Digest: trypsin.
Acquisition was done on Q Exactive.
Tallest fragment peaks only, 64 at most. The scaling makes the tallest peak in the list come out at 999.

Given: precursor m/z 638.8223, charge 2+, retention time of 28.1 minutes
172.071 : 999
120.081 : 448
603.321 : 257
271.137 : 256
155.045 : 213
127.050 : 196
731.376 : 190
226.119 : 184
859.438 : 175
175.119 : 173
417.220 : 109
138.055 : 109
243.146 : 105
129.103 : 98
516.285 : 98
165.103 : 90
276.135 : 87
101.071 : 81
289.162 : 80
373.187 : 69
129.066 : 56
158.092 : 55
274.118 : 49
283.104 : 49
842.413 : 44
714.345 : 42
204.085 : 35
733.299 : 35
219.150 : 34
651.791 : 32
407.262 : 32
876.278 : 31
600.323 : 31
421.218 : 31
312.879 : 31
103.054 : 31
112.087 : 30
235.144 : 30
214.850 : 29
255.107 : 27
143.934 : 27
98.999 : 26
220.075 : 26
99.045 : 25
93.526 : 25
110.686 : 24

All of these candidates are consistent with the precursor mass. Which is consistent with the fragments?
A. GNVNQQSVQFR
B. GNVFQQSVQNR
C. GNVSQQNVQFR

Option: B; peptide: GNVFQQSVQNR.

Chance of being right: 99%
Fragment assignments: y1 (175.12); y2 (289.16); y3 (417.22); y4 (516.29); y5 (603.32); y6 (731.38); y7 (859.44); b2 (172.07); b3 (271.14); y1-NH3 (158.09); y6-NH3 (714.35); y7-H2O²⁺ (421.22); b2-NH3 (155.05); b8-H2O (842.41); a3 (243.15); FQ internal (276.14); immonium Q (101.07); immonium R-NH3 (112.09); immonium F (120.08)